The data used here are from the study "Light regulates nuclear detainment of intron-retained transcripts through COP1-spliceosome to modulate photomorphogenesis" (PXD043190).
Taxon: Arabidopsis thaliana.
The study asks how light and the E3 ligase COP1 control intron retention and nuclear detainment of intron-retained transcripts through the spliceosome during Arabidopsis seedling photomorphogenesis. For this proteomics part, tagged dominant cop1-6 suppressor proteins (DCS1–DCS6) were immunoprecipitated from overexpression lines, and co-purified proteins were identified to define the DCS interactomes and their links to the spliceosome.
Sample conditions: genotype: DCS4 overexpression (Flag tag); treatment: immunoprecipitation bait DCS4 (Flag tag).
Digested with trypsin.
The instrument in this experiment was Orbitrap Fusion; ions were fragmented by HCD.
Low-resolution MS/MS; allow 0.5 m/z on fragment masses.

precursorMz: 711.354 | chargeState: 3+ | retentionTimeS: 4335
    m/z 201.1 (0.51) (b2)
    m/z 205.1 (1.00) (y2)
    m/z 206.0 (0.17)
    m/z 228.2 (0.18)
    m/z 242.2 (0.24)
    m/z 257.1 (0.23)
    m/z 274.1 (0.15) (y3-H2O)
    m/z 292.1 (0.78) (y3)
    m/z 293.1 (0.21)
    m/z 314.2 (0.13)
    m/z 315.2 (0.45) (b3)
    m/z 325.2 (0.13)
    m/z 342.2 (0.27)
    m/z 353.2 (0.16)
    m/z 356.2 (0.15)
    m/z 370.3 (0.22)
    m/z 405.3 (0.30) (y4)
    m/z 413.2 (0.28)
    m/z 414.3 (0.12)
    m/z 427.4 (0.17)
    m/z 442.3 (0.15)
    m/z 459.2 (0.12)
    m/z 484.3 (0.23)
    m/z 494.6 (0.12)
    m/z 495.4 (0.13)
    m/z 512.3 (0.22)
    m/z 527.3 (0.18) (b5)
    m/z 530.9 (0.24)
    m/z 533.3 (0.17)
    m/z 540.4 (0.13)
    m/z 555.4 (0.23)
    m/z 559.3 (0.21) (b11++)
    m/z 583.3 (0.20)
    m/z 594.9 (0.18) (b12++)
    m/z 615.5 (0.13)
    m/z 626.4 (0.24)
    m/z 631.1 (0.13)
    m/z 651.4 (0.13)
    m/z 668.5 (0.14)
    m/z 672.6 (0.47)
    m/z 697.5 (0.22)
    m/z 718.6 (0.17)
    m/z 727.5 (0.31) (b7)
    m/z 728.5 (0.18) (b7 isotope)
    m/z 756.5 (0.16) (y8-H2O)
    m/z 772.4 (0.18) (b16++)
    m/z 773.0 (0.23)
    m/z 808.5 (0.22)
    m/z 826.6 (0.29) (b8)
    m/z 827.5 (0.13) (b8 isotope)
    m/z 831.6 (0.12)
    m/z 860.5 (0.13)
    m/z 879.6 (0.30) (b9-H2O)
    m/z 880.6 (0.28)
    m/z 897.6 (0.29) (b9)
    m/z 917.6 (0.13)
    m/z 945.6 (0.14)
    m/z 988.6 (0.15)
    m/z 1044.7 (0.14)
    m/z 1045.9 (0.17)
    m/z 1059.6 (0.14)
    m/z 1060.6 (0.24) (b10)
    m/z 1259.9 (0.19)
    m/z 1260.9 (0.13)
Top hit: SINPDEAVAYGAAVQGAILSGE, almost certain
Modified residues: none
Molecular formula: C92H146N24O34
Explained intensity: 41%
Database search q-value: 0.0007
Observed mass: 2131.040 Da
Cleavage: one end was not made by the enzyme